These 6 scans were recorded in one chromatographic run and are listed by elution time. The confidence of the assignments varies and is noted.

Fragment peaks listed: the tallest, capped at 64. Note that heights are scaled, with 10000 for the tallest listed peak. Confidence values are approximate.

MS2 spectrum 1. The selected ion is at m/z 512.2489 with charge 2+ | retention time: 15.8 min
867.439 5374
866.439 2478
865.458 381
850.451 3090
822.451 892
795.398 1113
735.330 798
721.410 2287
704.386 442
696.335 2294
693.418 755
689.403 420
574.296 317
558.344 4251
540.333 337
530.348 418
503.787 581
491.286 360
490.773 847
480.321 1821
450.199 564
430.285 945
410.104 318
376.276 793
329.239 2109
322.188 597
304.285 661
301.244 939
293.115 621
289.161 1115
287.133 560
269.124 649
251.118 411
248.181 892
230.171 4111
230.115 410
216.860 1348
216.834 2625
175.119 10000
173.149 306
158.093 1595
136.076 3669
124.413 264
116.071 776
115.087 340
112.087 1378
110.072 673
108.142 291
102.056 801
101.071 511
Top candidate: unidentified

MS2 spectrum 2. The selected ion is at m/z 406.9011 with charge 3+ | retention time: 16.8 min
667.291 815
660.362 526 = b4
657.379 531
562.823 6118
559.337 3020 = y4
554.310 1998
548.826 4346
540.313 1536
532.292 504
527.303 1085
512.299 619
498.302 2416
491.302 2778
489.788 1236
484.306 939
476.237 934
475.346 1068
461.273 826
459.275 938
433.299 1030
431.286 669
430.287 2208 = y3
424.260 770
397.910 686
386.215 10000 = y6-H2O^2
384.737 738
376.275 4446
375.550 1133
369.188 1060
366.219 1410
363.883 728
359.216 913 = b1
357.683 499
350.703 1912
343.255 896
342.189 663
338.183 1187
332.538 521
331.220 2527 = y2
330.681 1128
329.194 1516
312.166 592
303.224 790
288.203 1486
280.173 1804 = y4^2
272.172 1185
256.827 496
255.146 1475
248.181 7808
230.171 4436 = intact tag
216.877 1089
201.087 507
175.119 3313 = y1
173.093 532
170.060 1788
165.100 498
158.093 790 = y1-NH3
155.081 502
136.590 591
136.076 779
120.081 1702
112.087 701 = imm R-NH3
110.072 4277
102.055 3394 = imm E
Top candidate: (+229.16)-EAVMEVRR (40%); or other (60%)

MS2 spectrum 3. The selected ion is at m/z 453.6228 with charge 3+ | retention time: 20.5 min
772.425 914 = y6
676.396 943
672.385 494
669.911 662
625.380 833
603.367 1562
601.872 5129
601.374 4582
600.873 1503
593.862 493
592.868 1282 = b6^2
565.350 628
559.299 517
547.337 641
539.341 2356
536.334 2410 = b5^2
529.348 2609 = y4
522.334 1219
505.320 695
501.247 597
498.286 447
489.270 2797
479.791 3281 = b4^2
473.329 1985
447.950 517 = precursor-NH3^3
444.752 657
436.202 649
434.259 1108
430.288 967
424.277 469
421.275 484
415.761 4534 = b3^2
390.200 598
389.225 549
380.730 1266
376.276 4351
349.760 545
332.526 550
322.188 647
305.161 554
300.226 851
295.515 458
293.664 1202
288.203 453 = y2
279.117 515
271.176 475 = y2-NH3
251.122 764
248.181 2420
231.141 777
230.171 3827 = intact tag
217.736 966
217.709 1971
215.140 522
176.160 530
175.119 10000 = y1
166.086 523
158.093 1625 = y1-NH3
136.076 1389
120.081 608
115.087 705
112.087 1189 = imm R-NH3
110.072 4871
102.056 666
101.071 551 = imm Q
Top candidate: (+229.16)-K(+229.16)QDQLLR (70%); or other (30%)

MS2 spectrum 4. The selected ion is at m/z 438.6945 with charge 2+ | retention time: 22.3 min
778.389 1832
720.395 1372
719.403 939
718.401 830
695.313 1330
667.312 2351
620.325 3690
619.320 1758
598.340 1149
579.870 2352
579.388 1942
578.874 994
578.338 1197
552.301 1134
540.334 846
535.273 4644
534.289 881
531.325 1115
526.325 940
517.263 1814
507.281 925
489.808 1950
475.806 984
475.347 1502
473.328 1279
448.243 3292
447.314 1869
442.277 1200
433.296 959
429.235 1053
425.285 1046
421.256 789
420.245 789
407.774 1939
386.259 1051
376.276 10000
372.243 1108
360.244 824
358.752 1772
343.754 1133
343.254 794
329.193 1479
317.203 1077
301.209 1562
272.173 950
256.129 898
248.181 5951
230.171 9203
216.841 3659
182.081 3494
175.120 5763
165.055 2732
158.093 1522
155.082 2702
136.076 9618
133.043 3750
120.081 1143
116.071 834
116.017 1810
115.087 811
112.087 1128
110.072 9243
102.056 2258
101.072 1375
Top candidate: no confident match

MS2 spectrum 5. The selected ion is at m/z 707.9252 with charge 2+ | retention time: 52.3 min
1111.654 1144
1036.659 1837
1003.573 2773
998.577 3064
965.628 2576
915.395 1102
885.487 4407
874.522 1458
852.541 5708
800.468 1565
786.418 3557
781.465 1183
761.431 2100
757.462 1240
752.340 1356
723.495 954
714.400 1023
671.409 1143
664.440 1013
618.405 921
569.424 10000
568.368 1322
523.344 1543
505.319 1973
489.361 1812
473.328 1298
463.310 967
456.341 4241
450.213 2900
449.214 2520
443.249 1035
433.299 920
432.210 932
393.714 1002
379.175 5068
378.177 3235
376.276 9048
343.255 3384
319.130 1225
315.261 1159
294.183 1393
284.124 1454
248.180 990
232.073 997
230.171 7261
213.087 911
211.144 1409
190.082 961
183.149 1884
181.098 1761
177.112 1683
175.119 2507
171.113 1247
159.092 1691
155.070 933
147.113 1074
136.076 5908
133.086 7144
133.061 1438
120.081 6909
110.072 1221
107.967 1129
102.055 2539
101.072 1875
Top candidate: no peptide assigned

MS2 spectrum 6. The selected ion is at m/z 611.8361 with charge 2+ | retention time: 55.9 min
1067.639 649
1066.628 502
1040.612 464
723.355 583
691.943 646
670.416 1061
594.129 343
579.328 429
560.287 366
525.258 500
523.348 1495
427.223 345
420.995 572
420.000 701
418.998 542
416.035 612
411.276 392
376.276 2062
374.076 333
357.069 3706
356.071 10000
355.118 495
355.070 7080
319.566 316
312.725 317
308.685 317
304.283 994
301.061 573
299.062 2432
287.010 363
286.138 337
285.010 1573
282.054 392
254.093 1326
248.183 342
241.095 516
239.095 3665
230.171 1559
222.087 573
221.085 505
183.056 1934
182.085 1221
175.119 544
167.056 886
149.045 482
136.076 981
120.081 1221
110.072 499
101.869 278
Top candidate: unassigned

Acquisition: Organism: Rattus norvegicus. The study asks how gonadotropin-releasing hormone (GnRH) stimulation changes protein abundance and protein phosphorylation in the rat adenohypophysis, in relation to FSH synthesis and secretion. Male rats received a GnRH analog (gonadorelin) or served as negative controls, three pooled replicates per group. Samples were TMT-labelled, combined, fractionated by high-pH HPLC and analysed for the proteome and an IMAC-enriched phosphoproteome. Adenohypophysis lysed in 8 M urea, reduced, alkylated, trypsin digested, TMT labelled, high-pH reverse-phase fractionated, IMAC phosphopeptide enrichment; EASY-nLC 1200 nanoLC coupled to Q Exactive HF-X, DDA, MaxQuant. Sample details: material: adenohypophysis; multiplexed conditions: negative control and GnRH (gonadorelin) treated. Digested with trypsin. Note that fragmentation was by HCD.